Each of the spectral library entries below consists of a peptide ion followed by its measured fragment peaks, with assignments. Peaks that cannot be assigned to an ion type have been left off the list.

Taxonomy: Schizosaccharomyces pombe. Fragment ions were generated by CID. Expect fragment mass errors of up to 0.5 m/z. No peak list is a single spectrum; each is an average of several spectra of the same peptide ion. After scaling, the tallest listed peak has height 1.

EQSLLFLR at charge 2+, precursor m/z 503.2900
- 175.10: 0.078 "y1"
- 240.10: 0.040 "b2-H2O"
- 288.20: 0.330 "y2"
- 327.10: 0.059 "b3-H2O"
- 435.30: 1.000 "y3"
- 436.20: 0.055 "y3 iso1"
- 440.20: 0.420 "b4-H2O"
- 493.80: 0.372 "prec-H2O^2"
- 548.40: 0.643 "y4"
- 549.30: 0.042 "y4 iso1"
- 700.30: 0.283 "b6-H2O"
- 748.50: 0.162 "y6"
Match confidence: confident

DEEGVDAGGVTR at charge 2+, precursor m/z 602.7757
- 245.10: 0.102 "b2"
- 276.20: 0.139 "y2"
- 356.20: 0.059 "b3-H2O"
- 374.10: 0.120 "b3"
- 431.30: 0.078 "b4"
- 432.30: 0.114 "y4"
- 480.80: 0.180 "y10^2"
- 489.40: 0.410 "y5"
- 490.40: 0.052 "y5 iso1"
- 502.30: 0.057 "a5"
- 512.20: 0.114 "b5-H2O"
- 530.10: 0.350 "b5"
- 531.20: 0.045 "b5 iso1"
- 560.20: 0.167 "y6"
- 561.30: 0.074 "y6 iso1"
- 593.60: 0.333 "prec-H2O^2"
- 627.20: 0.073 "b6-H2O"
- 645.20: 0.107 "b6"
- 675.40: 1.000 "y7"
- 676.50: 0.199 "y7 iso1"
- 698.10: 0.061 "b7-H2O"
- 716.10: 0.178 "b7"
- 773.40: 0.099 "b8"
- 831.40: 0.389 "y9"
- 832.40: 0.104 "y9 iso1"
- 911.30: 0.050 "b10-H2O"
- 929.20: 0.133 "b10"
- 942.30: 0.051 "y10-H2O"
- 960.60: 0.153 "y10"
- 961.50: 0.078 "y10 iso1"
- 1030.50: 0.071 "b11"
Match confidence: confident

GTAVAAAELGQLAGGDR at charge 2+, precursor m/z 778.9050
- 347.20: 0.117 "y3"
- 386.20: 0.041 "y4-H2O"
- 404.20: 0.879 "y4"
- 453.30: 0.051 "b6-H2O"
- 475.30: 0.397 "y5"
- 524.30: 0.074 "b7-H2O"
- 542.30: 0.039 "b7"
- 588.40: 0.290 "y6"
- 614.80: 0.063 "y13^2"
- 653.30: 0.099 "b8-H2O"
- 671.30: 0.135 "b8"
- 698.30: 0.039 "y7-H2O"
- 699.40: 0.054 "y7-NH3"
- 716.40: 0.286 "y7"
- 717.40: 0.064 "y7 iso1"
- 755.30: 0.081 "y8-H2O"
- 756.40: 0.147 "y8-NH3 or a9"
- 766.40: 0.264 "b9-H2O"
- 767.30: 0.068 "b9-H2O iso1"
- 770.00: 0.429 "prec-H2O^2"
- 773.40: 0.089 "y8"
- 823.50: 0.123 "b10-H2O"
- 841.40: 0.159 "b10"
- 886.40: 0.192 "y9"
- 951.50: 0.052 "b11-H2O"
- 969.40: 0.195 "b11"
- 1015.50: 0.208 "y10"
- 1064.50: 0.117 "b12-H2O"
- 1082.50: 0.349 "b12"
- 1086.50: 0.118 "y11"
- 1135.50: 0.336 "b13-H2O"
- 1153.50: 1.000 "b13"
- 1154.50: 0.154 "b13 iso1"
- 1157.60: 0.081 "y12"
- 1192.60: 0.088 "b14-H2O"
- 1210.50: 0.197 "b14 or y13-H2O"
- 1228.60: 0.066 "y13"
- 1267.60: 0.068 "b15"
- 1382.60: 0.096 "b16"
Match confidence: confident

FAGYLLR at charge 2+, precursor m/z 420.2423
- 175.10: 0.017 "y1"
- 191.10: 0.167 "a2"
- 219.10: 0.212 "b2"
- 276.10: 0.029 "b3"
- 288.30: 0.038 "y2"
- 401.30: 0.140 "y3"
- 402.30: 0.049 "y3 iso1"
- 411.30: 0.192 "prec-H2O^2"
- 439.20: 0.036 "b4"
- 552.30: 0.024 "b5"
- 564.40: 0.055 "y4"
- 565.50: 0.012 "y4 iso1"
- 621.40: 1.000 "y5"
- 622.40: 0.173 "y5 iso1"
- 692.50: 0.069 "y6"
- 693.50: 0.011 "y6 iso1"
Match confidence: confident

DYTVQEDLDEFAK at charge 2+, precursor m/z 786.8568
- 251.10: 0.086 "a2"
- 365.30: 0.098 "y3"
- 380.10: 0.115 "b3"
- 461.20: 0.352 "b4-H2O"
- 479.30: 0.097 "b4"
- 494.30: 0.137 "y4"
- 547.70: 0.089 "y9^2"
- 589.30: 0.080 "b5-H2O"
- 597.50: 0.074 "y10^2"
- 607.20: 0.068 "b5"
- 609.30: 0.209 "y5"
- 638.80: 0.219 "y11-H2O^2"
- 647.80: 0.209 "y11^2"
- 718.30: 0.095 "b6-H2O"
- 722.50: 0.111 "y6"
- 729.40: 0.065 "y12^2"
- 736.40: 0.155 "b6"
- 777.90: 0.446 "prec-H2O^2"
- 837.30: 0.374 "y7"
- 851.40: 0.069 "b7"
- 946.40: 0.071 "b8-H2O"
- 948.40: 0.071 "y8-H2O"
- 964.30: 0.146 "b8"
- 966.40: 0.634 "y8"
- 967.40: 0.155 "y8 iso1"
- 1077.50: 0.268 "y9-NH3"
- 1078.50: 0.080 "y9-NH3 iso1"
- 1079.50: 0.098 "b9"
- 1094.50: 1.000 "y9"
- 1095.50: 0.178 "y9 iso1"
- 1193.50: 0.304 "y10"
- 1194.60: 0.076 "y10 iso1"
- 1208.60: 0.105 "b10"
- 1294.60: 0.211 "y11"
- 1295.60: 0.078 "y11 iso1"
- 1337.50: 0.063 "b11-H2O"
- 1355.50: 0.131 "b11"
- 1408.50: 0.087 "b12-H2O"
- 1426.60: 0.196 "b12"
- 1427.60: 0.106 "b12 iso1"
Match confidence: confident